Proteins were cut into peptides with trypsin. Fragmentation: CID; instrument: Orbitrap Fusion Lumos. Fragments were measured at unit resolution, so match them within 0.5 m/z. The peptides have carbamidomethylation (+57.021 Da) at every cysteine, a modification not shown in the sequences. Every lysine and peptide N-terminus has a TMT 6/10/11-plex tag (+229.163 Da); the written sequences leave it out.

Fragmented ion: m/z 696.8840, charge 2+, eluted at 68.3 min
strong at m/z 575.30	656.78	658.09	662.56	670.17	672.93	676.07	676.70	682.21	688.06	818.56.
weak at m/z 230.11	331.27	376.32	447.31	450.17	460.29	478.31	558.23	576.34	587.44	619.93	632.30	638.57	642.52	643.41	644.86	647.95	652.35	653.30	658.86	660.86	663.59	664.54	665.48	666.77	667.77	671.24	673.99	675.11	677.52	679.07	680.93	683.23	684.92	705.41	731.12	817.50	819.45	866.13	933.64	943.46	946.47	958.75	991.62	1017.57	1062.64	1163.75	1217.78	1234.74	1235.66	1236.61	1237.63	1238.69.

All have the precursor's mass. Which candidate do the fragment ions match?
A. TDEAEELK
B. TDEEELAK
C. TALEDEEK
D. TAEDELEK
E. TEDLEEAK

E, which is TEDLEEAK. Series b and y, matched ions: 6 for A, 8 for B, 6 for C, 5 for D and 13 for E.

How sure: 0.99
Fragment assignments:
b1: 331.27
y1: 376.32
y2: 447.31
b2: 460.29
b3: 575.30
y3: 576.34
prec-H2O++: 688.06
y4: 705.41
b5: 817.50
y5: 818.56
y5 isotope: 819.45
y6: 933.64
b6: 946.47
b7: 1017.57
y7: 1062.64